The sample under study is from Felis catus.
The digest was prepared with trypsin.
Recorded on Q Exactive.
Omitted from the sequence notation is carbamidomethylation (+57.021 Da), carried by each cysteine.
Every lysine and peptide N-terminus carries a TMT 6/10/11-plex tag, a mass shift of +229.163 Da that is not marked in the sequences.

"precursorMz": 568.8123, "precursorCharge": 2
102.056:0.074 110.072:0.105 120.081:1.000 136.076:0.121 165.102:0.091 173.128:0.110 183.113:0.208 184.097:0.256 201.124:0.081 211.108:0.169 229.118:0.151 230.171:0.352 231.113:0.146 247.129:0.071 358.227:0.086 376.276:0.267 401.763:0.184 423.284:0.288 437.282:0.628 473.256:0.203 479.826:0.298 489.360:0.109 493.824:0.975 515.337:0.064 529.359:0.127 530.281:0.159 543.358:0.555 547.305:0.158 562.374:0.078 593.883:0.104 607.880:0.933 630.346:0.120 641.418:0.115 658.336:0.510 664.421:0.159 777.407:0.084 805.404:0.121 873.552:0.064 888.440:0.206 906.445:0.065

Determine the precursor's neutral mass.
(m/z − 1.00728) × 2 = 1135.610 Da.

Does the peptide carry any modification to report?
No, there is none to report.

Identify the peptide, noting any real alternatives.
1. QDGQFTVL (very high, 98%)

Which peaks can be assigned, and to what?
b1 +Q: 358.23
b2 +D: 473.26
b3 +G: 530.28
b4 +Q: 658.34
b5 +F: 805.40
b6 +T: 906.45
b6-H2O: 888.44
a4: 630.35
a5: 777.41
immonium F: 120.08
intact tag: 230.17

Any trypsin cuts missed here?
Missed cleavages: none.